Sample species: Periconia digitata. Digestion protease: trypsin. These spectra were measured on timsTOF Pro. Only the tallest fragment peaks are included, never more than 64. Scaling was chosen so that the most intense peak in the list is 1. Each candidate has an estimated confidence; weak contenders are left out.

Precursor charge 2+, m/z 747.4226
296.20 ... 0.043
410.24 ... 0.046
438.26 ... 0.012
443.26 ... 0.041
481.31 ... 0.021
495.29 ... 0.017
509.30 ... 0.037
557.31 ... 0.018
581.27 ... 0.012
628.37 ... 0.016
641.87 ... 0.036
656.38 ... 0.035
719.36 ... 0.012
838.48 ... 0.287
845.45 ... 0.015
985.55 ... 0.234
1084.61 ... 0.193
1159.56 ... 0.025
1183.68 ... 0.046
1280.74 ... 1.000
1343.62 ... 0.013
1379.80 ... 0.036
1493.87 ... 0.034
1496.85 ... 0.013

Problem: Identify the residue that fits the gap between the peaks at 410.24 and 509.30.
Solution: The difference is 99.06, which corresponds to valine (V), residue mass 99.07.

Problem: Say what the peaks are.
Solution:
int(VPV)	296.20
b5	410.24
y4	438.26
int(PVVF)	443.26
a6	481.31
y5	495.29
b6	509.30
b7	656.38
y8	838.48
y9	985.55
y10	1084.61
y11	1183.68
y12	1280.74
y13	1379.80

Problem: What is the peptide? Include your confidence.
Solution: {"GGVPVVFPVFGPPPK": "99%"}

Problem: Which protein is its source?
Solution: Glucose-6-phosphate 1-epimerase (PDIGIT_LOCUS3579, A0A9W4U8V6), residues 81 to 95.

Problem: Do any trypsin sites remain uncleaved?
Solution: Missed sites: 0.